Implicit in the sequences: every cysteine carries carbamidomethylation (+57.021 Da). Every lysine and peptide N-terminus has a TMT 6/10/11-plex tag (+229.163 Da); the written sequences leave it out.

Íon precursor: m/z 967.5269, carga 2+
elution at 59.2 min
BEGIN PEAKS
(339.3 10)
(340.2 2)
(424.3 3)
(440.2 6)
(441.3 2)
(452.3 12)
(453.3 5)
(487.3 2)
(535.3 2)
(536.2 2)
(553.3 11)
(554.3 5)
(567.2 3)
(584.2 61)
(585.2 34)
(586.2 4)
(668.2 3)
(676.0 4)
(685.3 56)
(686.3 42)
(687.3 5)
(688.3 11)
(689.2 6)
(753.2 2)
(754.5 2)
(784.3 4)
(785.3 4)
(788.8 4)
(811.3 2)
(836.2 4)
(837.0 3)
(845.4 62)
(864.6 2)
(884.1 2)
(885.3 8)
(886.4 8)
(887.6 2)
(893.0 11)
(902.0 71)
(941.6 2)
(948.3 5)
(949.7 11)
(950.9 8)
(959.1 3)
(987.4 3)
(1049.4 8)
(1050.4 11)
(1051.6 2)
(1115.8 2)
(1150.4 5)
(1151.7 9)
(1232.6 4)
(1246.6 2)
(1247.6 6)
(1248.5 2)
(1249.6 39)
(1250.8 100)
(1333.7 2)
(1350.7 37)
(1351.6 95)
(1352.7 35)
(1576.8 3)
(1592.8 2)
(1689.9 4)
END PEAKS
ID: LSGSNPYTTVTPQIIN
Match confidence: near certain
Chemical formula: C83[13C]4H141N20[15N]O28 | Theoretical neutral mass: 1933.0359 Da | Precursor mass error: +1.7 ppm | Bond coverage: 7 of 15 | Protein match: Alpha-actinin-4 (ACTN4, O43707) | Position in protein: 605-620 | Protein's organism: Homo sapiens | Measured neutral mass: 1933.039 Da | Peptide ends: one end was not made by the enzyme
Fragment matches:
567.2	y5-NH3
584.2	y5
668.2	y6-NH3
685.3	y6
688.3	b5
689.2	b5+i
784.3	y7
785.3	b6
885.3	y8
948.3	b7
1049.4	b8
1150.4	b9
1232.6	b10-NH3
1246.6	y11
1249.6	b10
1333.7	b11-NH3
1350.7	b11

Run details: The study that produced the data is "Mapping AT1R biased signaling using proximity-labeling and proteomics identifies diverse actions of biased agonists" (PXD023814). Biological source: Homo sapiens. Experimental condition: material: cells (streptavidin-enriched proximity-labeled proteins); genotype: doxycycline-inducible AT1R-APEX overexpression; extract: biotin-streptavidin enrichment; method: TMT multiplexed labeling, Orbitrap. The protease here was trypsin. Ions fragmented via CID. Fragment masses are of low resolution, good to about 0.5 m/z.